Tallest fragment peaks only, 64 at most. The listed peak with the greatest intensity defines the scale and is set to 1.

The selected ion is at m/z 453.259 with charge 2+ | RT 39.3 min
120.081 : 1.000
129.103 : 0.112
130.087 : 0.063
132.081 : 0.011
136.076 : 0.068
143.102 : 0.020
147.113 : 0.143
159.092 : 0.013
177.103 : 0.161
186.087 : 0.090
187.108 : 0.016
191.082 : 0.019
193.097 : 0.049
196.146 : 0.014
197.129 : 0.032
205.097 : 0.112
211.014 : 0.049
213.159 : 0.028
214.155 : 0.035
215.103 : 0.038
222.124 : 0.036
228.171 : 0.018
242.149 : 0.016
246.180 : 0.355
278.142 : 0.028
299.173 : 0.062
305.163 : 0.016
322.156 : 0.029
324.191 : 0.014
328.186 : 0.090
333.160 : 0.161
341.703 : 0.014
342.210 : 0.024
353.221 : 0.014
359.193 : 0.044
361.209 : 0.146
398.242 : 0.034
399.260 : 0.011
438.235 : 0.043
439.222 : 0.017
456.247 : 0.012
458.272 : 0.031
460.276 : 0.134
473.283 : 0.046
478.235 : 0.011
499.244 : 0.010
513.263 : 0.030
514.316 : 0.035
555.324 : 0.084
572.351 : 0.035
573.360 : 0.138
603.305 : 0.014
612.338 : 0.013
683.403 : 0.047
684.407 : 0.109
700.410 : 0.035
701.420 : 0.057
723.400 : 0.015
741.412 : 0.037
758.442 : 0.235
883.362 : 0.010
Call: FGQIVDVK (99%)
Elemental formula: C42H68N10O12; Intensity explained: 73%; From protein: Protein HflC (hflC, Q57CB2); Residues: 38-45; Organism: Brucella abortus
Peak identities:
120.081 : 1.000 = imm(F)
129.103 : 0.112 = y(1)-H2O
130.087 : 0.063 = y(1)-NH3
132.081 : 0.011 = none
136.076 : 0.068 = none
143.102 : 0.020 = none
147.113 : 0.143 = y(1)
159.092 : 0.013 = none
177.103 : 0.161 = a(2)
186.087 : 0.090 = internal-GQ
187.108 : 0.016 = internal-VD-CO
191.082 : 0.019 = none
193.097 : 0.049 = none
196.146 : 0.014 = none
197.129 : 0.032 = none
205.097 : 0.112 = b(2)
211.014 : 0.049 = none
213.159 : 0.028 = internal-IV
214.155 : 0.035 = internal-QI-CO
215.103 : 0.038 = internal-VD
222.124 : 0.036 = none
228.171 : 0.018 = y(2)-H2O
242.149 : 0.016 = internal-QI
246.180 : 0.355 = y(2)
278.142 : 0.028 = none
299.173 : 0.062 = internal-GQI
305.163 : 0.016 = a(3)
322.156 : 0.029 = none
324.191 : 0.014 = none
328.186 : 0.090 = internal-IVD
333.160 : 0.161 = none
341.703 : 0.014 = none
342.210 : 0.024 = y(6)-H2O^2
353.221 : 0.014 = none
359.193 : 0.044 = none
361.209 : 0.146 = y(3)
398.242 : 0.034 = internal-GQIV
399.260 : 0.011 = none
438.235 : 0.043 = none
439.222 : 0.017 = none
456.247 : 0.012 = internal-QIVD
458.272 : 0.031 = none
460.276 : 0.134 = y(4)
473.283 : 0.046 = none
478.235 : 0.011 = none
499.244 : 0.010 = none
513.263 : 0.030 = none
514.316 : 0.035 = none
555.324 : 0.084 = none
572.351 : 0.035 = none
573.360 : 0.138 = y(5)
603.305 : 0.014 = none
612.338 : 0.013 = none
683.403 : 0.047 = y(6)-H2O
684.407 : 0.109 = none
700.410 : 0.035 = none
701.420 : 0.057 = y(6)
723.400 : 0.015 = none
741.412 : 0.037 = y(7)-NH3
758.442 : 0.235 = y(7)
883.362 : 0.010 = none

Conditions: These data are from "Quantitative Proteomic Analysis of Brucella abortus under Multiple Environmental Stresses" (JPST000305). The origin of the sample is Brucella abortus. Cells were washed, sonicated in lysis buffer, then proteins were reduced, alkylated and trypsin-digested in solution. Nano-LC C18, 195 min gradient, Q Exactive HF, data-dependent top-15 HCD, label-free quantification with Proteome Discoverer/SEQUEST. The sample: strain: 104-M; material: cells. The enzyme used for digestion was trypsin.